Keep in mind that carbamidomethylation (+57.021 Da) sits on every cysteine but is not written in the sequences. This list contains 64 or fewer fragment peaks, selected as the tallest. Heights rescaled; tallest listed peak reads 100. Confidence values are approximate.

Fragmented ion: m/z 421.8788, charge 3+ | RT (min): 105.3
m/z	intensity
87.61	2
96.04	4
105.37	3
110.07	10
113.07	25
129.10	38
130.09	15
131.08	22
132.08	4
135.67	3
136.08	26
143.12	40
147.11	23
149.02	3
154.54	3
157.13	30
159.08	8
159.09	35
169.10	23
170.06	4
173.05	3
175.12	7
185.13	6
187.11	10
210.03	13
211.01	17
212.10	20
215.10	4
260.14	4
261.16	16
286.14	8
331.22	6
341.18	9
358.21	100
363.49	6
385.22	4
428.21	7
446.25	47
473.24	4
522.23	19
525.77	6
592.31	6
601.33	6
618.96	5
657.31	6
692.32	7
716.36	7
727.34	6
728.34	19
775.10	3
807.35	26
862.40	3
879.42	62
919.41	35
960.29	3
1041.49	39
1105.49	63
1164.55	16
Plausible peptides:
* VDGIYDKDPNK, 99%
Formula: C55H86N14O20 | Mass error: +0.2 ppm | Matched intensity: 39% | Cleavages seen: 9 of 10 | Protein match: Uridylate kinase (pyrH, P56106) | Position in protein: 166-176 | Precursor neutral mass: 1262.615 Da | Residues whose order the peaks leave open: G3-I4
Assigned peaks: y1+ = 147.11; y2+ = 261.16; y2++ = 131.08; y3+ = 358.21; y4+ = 473.24; y5+ = 601.33; y6+ = 716.36; y7+ = 879.42; y10+ = 1164.55; b2+ = 215.10; y1-H2O+ = 129.10; y1-NH3+ = 130.09; y3-NH3+ = 341.18; y7-NH3+ = 862.40; a2+ = 187.11; internal DGI = 286.14; imm Y = 136.08

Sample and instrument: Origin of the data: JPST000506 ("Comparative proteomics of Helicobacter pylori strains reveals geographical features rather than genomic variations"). Conditions of this sample: organism: Helicobacter pylori. Peptides were generated by digestion with trypsin.